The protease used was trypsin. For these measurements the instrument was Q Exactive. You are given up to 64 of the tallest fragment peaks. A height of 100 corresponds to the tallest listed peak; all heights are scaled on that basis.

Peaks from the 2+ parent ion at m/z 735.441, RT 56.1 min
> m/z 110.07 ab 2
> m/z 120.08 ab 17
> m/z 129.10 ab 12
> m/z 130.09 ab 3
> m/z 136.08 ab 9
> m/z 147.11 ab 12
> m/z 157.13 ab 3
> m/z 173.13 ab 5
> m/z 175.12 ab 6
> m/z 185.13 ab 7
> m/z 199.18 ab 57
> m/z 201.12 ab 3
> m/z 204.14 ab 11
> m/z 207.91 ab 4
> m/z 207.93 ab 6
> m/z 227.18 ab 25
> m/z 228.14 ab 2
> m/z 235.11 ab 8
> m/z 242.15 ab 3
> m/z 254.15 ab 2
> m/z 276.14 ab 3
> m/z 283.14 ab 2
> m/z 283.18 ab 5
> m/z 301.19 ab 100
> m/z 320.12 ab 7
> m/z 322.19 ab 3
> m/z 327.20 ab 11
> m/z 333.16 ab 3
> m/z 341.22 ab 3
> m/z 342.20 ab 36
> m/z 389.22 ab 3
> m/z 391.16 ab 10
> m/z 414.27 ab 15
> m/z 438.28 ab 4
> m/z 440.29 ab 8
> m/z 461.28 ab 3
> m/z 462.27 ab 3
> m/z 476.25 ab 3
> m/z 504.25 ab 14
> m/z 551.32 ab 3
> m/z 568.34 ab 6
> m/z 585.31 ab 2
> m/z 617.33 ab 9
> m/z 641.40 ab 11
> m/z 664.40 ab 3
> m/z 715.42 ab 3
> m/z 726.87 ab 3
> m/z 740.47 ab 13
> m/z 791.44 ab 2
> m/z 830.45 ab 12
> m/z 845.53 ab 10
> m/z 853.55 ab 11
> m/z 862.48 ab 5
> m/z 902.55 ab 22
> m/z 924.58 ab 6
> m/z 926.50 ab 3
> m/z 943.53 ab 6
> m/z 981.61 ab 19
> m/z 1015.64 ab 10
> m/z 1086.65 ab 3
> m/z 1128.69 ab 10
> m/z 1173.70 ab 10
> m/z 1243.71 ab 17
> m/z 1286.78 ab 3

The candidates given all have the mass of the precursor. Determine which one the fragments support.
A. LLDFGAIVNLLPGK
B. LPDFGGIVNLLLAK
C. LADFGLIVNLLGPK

The answer is A, LLDFGAIVNLLPGK. b and y ion matches: 15 for A, 1 for B and 10 for C.

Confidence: very strong, 99%
Marked peaks: 120.08 Imm-F, 129.10 y1-H2O, 130.09 y1-NH3, 147.11 y1, 157.13 int(AI-CO), 185.13 int(AI), 199.18 a2, 204.14 y2, 227.18 b2, 228.14 int(NL), 242.15 int(GAI), 276.14 int(FGA), 283.18 y3-H2O, 301.19 y3, 320.12 int(DFG), 327.20 int(IVN), 341.22 int(NLL), 342.20 b3, 389.22 int(FGAI), 391.16 int(DFGA), 414.27 y4, 440.29 int(IVNL), 617.33 b6, 641.40 y6, 740.47 y7, 853.55 y8, 924.58 y9, 926.50 b9-NH3, 943.53 b9, 981.61 y10, 1128.69 y11, 1243.71 y12